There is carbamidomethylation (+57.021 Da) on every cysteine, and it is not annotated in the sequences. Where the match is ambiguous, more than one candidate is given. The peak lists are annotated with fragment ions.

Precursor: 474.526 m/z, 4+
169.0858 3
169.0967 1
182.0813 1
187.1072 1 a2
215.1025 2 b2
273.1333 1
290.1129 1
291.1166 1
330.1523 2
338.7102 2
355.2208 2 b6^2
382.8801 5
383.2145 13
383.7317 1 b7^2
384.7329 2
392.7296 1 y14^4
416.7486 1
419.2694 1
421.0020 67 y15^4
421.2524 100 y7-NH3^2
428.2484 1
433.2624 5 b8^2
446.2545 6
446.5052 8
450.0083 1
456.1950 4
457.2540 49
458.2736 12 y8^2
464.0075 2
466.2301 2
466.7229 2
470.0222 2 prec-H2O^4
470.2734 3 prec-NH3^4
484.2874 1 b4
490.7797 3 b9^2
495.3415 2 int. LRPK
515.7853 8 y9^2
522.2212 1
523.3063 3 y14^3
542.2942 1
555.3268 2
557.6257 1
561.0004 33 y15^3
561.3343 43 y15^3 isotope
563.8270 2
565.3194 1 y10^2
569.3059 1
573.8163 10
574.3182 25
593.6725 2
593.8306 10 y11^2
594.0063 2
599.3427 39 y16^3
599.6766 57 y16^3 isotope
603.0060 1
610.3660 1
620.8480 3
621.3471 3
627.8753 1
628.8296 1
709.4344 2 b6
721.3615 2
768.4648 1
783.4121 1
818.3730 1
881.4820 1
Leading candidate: VDLRPKGVDGSRVERVL
Confidence: 0.99
PTMs: none | Calculated monoisotopic mass: 1894.0748 Da | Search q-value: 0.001 | Protein match: Serine hydroxymethyltransferase (shmt, Q8W4V3) | Residues: 396-412

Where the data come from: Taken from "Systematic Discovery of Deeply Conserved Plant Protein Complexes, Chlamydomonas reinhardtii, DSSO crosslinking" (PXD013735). Sample source (organism): Chlamydomonas reinhardtii. Sample details: run type: fraction series; strain: UTEX 90; material: whole-cell native extract; treatment: DSSO crosslinking (0.5 mM, 1 hour); extract: size exclusion chromatography fraction of native extract; fraction: SEC fraction 16. The sample was digested using chymotrypsin. How were the spectra acquired? On Orbitrap Fusion Lumos, using CID.